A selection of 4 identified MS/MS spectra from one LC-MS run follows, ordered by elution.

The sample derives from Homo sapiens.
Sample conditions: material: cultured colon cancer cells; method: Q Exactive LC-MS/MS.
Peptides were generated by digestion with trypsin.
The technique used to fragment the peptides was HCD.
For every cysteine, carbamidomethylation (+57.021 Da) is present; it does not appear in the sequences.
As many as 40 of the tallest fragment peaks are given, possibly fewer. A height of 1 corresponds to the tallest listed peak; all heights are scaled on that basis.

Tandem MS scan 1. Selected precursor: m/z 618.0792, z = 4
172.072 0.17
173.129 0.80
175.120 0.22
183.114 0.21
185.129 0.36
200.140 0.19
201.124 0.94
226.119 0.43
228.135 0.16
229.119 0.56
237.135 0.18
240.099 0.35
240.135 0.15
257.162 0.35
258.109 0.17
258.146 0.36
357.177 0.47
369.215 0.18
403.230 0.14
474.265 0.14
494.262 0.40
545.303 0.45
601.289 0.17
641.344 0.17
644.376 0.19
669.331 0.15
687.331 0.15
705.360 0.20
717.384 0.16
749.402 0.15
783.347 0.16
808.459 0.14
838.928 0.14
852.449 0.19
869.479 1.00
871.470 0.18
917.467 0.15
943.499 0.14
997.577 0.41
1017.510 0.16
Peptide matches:
#1 VEQVKFDATSMHVKPQVAAQQK	near certain, 99%
Precursor error: +1.3 ppm | Organism: Homo sapiens
Annotation:
172.072 0.17 n/a
173.129 0.80 n/a
175.120 0.22 n/a
183.114 0.21 n/a
185.129 0.36 n/a
200.140 0.19 int. QV-CO
201.124 0.94 a2
226.119 0.43 int. PQ
228.135 0.16 int. QV
229.119 0.56 b2
237.135 0.18 int. HV
240.099 0.35 int. EQ-H2O
240.135 0.15 n/a
257.162 0.35 y2-H2O
258.109 0.17 int. EQ
258.146 0.36 y2-NH3
357.177 0.47 b3
369.215 0.18 n/a
403.230 0.14 y3
474.265 0.14 y4
494.262 0.40 n/a
545.303 0.45 y5
601.289 0.17 n/a
641.344 0.17 n/a
644.376 0.19 y6
669.331 0.15 n/a
687.331 0.15 b12^2
705.360 0.20 n/a
717.384 0.16 y13-H2O^2
749.402 0.15 n/a
783.347 0.16 n/a
808.459 0.14 n/a
838.928 0.14 n/a
852.449 0.19 y8-NH3
869.479 1.00 y8
871.470 0.18 n/a
917.467 0.15 b8
943.499 0.14 y17^2
997.577 0.41 y9
1017.510 0.16 n/a

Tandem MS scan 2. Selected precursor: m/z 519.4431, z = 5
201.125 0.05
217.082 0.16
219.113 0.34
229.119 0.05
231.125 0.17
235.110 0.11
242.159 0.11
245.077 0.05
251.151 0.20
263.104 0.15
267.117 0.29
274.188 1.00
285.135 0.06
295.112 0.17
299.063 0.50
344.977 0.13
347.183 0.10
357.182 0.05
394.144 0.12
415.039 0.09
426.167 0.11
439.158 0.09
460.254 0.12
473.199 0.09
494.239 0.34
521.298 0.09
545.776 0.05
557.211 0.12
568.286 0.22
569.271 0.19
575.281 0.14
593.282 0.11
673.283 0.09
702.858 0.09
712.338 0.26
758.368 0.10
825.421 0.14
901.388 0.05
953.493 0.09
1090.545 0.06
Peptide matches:
#1 YMFDFLDEQADKHQIHDADVR	near certain, 99%
Precursor error: +3.4 ppm | Organism: Homo sapiens
Annotation:
201.125 0.05 int. LD-CO
217.082 0.16 int. DE-CO
219.113 0.34 n/a
229.119 0.05 int. LD
231.125 0.17 n/a
235.110 0.11 int. FD-CO
242.159 0.11 n/a
245.077 0.05 int. DE
251.151 0.20 int. IH
263.104 0.15 int. FD
267.117 0.29 a2
274.188 1.00 y2
285.135 0.06 n/a
295.112 0.17 b2
299.063 0.50 n/a
344.977 0.13 n/a
347.183 0.10 n/a
357.182 0.05 n/a
394.144 0.12 int. MFD
415.039 0.09 n/a
426.167 0.11 n/a
439.158 0.09 int. HDAD
460.254 0.12 y4
473.199 0.09 n/a
494.239 0.34 int. QIHD
521.298 0.09 n/a
545.776 0.05 y9^2
557.211 0.12 b4
568.286 0.22 n/a
569.271 0.19 n/a
575.281 0.14 y5
593.282 0.11 n/a
673.283 0.09 n/a
702.858 0.09 y12^2
712.338 0.26 y6
758.368 0.10 y13-NH3^2
825.421 0.14 y7
901.388 0.05 n/a
953.493 0.09 y8
1090.545 0.06 y9

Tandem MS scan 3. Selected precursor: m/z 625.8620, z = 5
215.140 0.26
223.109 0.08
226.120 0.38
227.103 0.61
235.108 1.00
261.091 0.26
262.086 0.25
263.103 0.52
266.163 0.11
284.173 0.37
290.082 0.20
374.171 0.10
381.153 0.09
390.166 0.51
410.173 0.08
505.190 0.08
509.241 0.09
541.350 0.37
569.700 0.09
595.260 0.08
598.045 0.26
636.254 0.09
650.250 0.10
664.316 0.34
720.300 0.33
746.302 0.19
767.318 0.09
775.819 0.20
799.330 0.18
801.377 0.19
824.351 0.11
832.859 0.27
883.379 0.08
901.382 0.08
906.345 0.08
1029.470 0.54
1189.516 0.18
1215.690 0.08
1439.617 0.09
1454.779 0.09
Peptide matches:
#1 DFFPEYMELCEPQSYCPMHHQDHK	very likely, 90%
Precursor error: +4.0 ppm | Organism: Homo sapiens
Annotation:
215.140 0.26 n/a
223.109 0.08 n/a
226.120 0.38 int. PQ
227.103 0.61 int. PE
235.108 1.00 a2
261.091 0.26 int. ME
262.086 0.25 int. CE-CO
263.103 0.52 b2
266.163 0.11 y2-H2O
284.173 0.37 y2
290.082 0.20 int. CE
374.171 0.10 int. FPE
381.153 0.09 int. HQD
390.166 0.51 int. PEY
410.173 0.08 b3
505.190 0.08 n/a
509.241 0.09 n/a
541.350 0.37 n/a
569.700 0.09 n/a
595.260 0.08 y9^2
598.045 0.26 n/a
636.254 0.09 n/a
650.250 0.10 int. PEYME
664.316 0.34 y5
720.300 0.33 y11^2
746.302 0.19 int. PMHHQD
767.318 0.09 n/a
775.819 0.20 y12-NH3^2
799.330 0.18 b6
801.377 0.19 y6
824.351 0.11 y13-NH3^2
832.859 0.27 y13^2
883.379 0.08 n/a
901.382 0.08 n/a
906.345 0.08 n/a
1029.470 0.54 y8
1189.516 0.18 y9
1215.690 0.08 n/a
1439.617 0.09 y11
1454.779 0.09 n/a

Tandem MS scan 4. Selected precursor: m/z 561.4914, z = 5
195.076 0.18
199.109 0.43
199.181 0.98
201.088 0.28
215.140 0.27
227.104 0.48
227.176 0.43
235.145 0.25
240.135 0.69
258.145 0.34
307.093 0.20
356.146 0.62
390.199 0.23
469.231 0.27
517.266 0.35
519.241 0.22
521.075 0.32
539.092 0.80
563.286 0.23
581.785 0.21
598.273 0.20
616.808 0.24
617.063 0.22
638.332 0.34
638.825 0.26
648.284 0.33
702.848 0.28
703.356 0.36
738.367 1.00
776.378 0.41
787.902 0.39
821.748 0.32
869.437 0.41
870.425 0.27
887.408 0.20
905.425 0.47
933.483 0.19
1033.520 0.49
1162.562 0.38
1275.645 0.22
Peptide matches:
#1 ILNPEEIEKYVAEIEKEKEENEK	near certain, 99%
Precursor error: +1.1 ppm | Organism: Homo sapiens
Annotation:
195.076 0.18 n/a
199.109 0.43 int. PE-CO
199.181 0.98 a2
201.088 0.28 int. AE
215.140 0.27 n/a
227.104 0.48 int. PE
227.176 0.43 b2
235.145 0.25 n/a
240.135 0.69 n/a
258.145 0.34 y2-H2O
307.093 0.20 n/a
356.146 0.62 int. PEE
390.199 0.23 y3
469.231 0.27 int. PEEI
517.266 0.35 y8^2
519.241 0.22 y4
521.075 0.32 n/a
539.092 0.80 n/a
563.286 0.23 n/a
581.785 0.21 y9^2
598.273 0.20 int. PEEIE
616.808 0.24 n/a
617.063 0.22 n/a
638.332 0.34 y10^2
638.825 0.26 n/a
648.284 0.33 y5
702.848 0.28 y11^2
703.356 0.36 y11^2 M+1
738.367 1.00 y12^2
776.378 0.41 y6
787.902 0.39 y13^2
821.748 0.32 y20^3
869.437 0.41 y14^2
870.425 0.27 n/a
887.408 0.20 y7-H2O
905.425 0.47 y7
933.483 0.19 y15^2
1033.520 0.49 y8
1162.562 0.38 y9
1275.645 0.22 y10